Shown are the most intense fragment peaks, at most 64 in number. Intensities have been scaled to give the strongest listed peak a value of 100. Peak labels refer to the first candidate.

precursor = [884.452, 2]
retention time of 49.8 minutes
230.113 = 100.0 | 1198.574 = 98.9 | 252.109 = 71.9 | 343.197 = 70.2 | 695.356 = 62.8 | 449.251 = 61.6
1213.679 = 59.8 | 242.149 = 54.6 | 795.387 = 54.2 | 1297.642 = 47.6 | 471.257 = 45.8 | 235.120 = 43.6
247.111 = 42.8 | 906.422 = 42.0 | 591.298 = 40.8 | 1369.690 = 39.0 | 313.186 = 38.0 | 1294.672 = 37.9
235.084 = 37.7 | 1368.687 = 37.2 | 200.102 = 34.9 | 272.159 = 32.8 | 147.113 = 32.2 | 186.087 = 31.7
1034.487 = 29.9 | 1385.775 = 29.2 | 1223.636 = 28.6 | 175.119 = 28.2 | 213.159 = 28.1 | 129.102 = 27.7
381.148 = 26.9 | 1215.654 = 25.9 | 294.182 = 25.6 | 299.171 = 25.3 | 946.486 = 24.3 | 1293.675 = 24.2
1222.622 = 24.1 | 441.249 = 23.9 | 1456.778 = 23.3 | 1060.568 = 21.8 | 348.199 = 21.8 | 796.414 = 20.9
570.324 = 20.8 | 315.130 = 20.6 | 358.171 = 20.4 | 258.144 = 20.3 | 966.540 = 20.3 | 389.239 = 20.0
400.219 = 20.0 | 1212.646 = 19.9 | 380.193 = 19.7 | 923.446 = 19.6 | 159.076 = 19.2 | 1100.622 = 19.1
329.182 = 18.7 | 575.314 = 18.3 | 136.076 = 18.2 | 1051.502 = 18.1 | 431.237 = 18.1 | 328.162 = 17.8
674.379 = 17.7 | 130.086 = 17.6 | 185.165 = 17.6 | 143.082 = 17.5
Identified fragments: y(1) +K = 147.113, y(3) +IE = 389.239, y(5) +SD = 591.298, y(7) +GF = 795.387, y(8) +Q = 923.446, y(9) +Q = 1051.502, y(10) +F = 1198.574, y(11) +V = 1297.642, y(12) +A = 1368.687, b(2) +SA = 159.076, b(3) +I = 272.159, b(4) +Q = 400.219, b(5) +A = 471.257, b(6) +V = 570.324, y(1)-H2O = 129.102, y(1)-NH3 = 130.086, y(2)-H2O = 258.144, y(8)-NH3 = 906.422, y(9)-NH3 = 1034.487, y(14)-H2O²⁺ = 796.414, internal-QAV = 299.171, internal-AIQ = 313.186, y(12) iso1 = 1369.690
Likeliest peptide: SAIQAVFQQGFSDIEK
Posterior probability: 99%
Modifications: none | Intensity explained: 37% | Cleavages seen: 11 of 15 | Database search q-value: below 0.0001 | Stretches of unproven order: S1-A2, G10-F11, S12-D13, I14-E15

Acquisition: Biological source: Salmonella enterica subsp. enterica serovar Cerro. Sample conditions: strain: Cerro 87; material: cell lysate pull-down; medium: LB; treatment: PT-modified DNA probe B12 pull-down. Digestion of the proteins employed trypsin. Instrument = Q Exactive.